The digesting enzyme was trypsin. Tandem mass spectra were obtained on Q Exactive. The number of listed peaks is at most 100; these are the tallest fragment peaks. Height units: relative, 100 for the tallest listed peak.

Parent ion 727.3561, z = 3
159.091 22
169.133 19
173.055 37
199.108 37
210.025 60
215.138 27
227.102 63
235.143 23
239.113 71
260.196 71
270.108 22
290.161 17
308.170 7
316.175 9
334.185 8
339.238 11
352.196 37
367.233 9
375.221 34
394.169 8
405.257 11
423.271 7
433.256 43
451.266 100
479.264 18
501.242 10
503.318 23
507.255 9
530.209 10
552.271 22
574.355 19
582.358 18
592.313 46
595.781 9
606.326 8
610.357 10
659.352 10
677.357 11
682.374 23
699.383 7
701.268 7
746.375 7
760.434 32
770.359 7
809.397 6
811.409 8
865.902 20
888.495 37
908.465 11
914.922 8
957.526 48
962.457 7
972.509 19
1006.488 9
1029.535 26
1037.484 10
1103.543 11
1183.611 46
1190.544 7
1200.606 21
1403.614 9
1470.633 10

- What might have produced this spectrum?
  HTIVPESTDGNGPDWAKDLK, probability 99%

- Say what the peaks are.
  260.196 -> y2; 375.221 -> y3; 503.318 -> y4; 574.355 -> y5; 760.434 -> y6; 972.509 -> y8; 1029.535 -> y9; 1200.606 -> y11; 239.113 -> b2; 352.196 -> b3; 451.266 -> b4; 677.357 -> b6; 1037.484 -> b10; 334.185 -> b3-H2O; 433.256 -> b4-H2O; 659.352 -> b6-H2O; 746.375 -> b7-H2O; 962.457 -> b9-H2O; 1190.544 -> b12-H2O; 595.781 -> b12-H2O++; 1403.614 -> b14-NH3; 423.271 -> a4; 173.055 -> internal DG; 199.108 -> internal PE-CO; 215.138 -> internal TI; 227.102 -> internal PE; 270.108 -> internal GPD; 501.242 -> internal DWAK; 530.209 -> internal PESTD; 159.091 -> W immonium

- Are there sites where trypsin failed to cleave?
  The enzyme failed to cut after K17, giving a count of 1.

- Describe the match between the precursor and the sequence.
  The calculated m/z comes out at 727.3588, for an error of -3.7 ppm.

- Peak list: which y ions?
  y2, y3, y4, y5, y6, y8, y9 and y11.